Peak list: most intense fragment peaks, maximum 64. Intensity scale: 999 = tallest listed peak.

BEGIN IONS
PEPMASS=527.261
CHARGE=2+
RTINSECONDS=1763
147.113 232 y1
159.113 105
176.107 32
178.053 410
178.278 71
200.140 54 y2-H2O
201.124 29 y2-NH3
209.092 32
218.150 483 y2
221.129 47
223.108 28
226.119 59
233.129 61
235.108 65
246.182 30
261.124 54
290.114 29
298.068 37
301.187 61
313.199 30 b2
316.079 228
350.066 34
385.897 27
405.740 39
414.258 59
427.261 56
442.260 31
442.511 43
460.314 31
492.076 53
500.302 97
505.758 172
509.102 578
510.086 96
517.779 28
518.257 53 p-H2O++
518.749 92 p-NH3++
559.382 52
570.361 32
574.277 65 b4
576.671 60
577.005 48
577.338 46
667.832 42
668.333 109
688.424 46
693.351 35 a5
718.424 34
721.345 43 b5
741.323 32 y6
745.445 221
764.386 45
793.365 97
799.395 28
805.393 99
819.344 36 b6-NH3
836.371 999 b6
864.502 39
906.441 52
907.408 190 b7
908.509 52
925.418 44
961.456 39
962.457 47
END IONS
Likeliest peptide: [+43.0058]-LRTC[+57.0215]FDAK (0.75) or something unlisted (0.25)

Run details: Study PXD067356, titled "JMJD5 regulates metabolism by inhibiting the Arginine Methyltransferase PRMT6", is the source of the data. Organisms in this study: Homo sapiens and Mus musculus. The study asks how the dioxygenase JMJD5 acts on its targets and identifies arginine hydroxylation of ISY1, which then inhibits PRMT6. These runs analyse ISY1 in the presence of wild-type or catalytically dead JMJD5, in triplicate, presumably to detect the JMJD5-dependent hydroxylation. Sample conditions: genotype: JMJD5 wild type. The peptides come from proteins digested with trypsin. Run on Orbitrap Fusion Lumos, fragmented with HCD.